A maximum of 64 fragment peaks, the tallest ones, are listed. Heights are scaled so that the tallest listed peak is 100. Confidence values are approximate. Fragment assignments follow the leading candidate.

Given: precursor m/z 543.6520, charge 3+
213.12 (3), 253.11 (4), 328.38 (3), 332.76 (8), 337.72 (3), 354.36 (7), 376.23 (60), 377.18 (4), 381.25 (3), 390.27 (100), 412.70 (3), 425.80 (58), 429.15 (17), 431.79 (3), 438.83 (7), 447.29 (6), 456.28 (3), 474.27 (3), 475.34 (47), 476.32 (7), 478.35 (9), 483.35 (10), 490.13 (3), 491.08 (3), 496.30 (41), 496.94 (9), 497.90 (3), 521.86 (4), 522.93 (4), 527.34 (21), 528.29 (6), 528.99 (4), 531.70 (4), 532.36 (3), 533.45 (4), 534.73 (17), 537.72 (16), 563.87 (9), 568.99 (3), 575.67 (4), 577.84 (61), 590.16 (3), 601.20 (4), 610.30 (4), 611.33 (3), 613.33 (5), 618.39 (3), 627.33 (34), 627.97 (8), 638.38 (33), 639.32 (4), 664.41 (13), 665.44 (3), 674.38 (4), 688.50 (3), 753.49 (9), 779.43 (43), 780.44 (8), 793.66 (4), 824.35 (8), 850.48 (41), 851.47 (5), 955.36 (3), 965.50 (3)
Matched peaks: 332.76 is b4++, 376.23 is y1, 390.27 is b5++, 425.80 is y5++, 438.83 is b6++, 456.28 is b2, 475.34 is y2, 476.32 is y2 isotope, 483.35 is y6++, 496.30 is b7++, 527.34 is b3, 528.29 is b3 isotope, 537.72 is p-H2O+++, 577.84 is b8++, 627.33 is b9++, 638.38 is y3, 639.32 is y3 isotope, 664.41 is b4, 665.44 is b4 isotope, 753.49 is y4, 779.43 is b5, 780.44 is b5 isotope, 850.48 is y5, 851.47 is y5 isotope, 965.50 is y6
Potential peptides:
* (tmt)-LLAHDPDYVK(tmt) 0.99
Elemental formula: C70[13C]8H123N15[15N]2O20
Monoisotopic mass: 1627.9339 Da
Bonds covered: 8 of 9
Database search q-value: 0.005
Species: Homo sapiens

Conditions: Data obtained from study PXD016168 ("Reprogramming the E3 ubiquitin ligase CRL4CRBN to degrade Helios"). The origin of the sample is Homo sapiens. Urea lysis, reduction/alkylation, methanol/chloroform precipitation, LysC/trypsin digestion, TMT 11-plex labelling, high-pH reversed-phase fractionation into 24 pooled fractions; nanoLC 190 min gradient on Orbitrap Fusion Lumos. Sample details: run type: fraction series; strain: Jurkat; material: cells; health: T-cell acute lymphoblastic leukemia cell line; time: 4 hours; tmt channels: vehicle (DMSO) x3, ALV1 1 µM, ALV2 1 µM; fraction: 1. Protease: trypsin. Which instrument and fragmentation? Orbitrap Fusion Lumos and CID. MS2 resolution: low (0.5 m/z tolerance).